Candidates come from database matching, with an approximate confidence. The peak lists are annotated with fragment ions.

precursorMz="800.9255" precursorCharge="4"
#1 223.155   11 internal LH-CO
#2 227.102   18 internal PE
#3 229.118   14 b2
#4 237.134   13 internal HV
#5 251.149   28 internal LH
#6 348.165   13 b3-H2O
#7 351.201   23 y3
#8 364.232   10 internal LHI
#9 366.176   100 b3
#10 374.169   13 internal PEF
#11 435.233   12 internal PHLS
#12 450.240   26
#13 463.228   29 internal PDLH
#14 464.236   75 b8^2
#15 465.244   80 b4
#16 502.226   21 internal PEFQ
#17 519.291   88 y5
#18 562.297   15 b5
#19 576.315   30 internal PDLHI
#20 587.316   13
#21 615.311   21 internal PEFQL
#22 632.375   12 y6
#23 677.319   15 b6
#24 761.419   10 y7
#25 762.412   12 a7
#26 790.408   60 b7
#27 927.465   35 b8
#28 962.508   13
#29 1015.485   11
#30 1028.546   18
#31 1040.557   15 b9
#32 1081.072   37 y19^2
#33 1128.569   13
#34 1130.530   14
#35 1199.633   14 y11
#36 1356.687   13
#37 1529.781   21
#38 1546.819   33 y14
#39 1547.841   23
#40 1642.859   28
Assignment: DLHVPDLHIPEFQLPHLSHTIEIPAFGK
Probability: 99%
Mods: none
Formula: C150H226N38O40
Monoisotopic mass: 3199.6819 Da
Cleavages seen: 14 of 27
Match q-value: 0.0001
Observed mass: 3199.673 Da

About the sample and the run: Protein digestion was performed with trypsin. Data were collected on Q Exactive Plus.